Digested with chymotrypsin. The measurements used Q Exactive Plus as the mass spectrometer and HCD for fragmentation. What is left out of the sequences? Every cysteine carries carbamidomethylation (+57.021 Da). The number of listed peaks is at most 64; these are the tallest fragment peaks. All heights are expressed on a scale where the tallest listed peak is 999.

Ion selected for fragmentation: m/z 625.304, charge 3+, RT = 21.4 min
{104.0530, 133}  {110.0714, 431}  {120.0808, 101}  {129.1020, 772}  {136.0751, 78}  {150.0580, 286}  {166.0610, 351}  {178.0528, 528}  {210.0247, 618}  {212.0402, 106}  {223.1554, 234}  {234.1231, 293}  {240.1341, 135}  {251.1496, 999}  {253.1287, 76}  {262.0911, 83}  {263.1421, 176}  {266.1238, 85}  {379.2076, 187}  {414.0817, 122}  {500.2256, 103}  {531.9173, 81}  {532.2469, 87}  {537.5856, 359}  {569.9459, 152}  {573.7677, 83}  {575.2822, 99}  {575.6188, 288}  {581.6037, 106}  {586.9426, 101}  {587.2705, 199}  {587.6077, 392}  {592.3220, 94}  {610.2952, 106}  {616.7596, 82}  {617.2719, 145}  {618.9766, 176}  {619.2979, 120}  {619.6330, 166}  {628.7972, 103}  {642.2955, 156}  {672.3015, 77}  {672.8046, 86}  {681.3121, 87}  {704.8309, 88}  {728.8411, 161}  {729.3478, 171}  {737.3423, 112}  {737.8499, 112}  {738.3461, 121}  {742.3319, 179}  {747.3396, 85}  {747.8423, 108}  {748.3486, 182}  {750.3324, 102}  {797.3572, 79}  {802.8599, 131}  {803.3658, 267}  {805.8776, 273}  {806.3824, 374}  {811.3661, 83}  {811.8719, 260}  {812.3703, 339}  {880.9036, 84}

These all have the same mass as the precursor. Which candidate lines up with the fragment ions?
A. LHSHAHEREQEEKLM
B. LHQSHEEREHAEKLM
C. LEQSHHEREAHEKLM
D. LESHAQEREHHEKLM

The answer is B.

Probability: 0.99
Identified fragments: 104.0530: M immonium; 110.0714: H immonium; 150.0580: y1; 223.1554: a2; 251.1496: b2; 263.1421: y2; 379.2076: b3; 573.7677: b9++; 587.6077: y14+++; 619.2979: p-H2O+++; 619.6330: p-NH3+++; 642.2955: b10++; 704.8309: y11++; 742.3319: b12++; 748.3486: y12++; 803.3658: y13-H2O++; 806.3824: b13++; 812.3703: y13++; 880.9036: y14++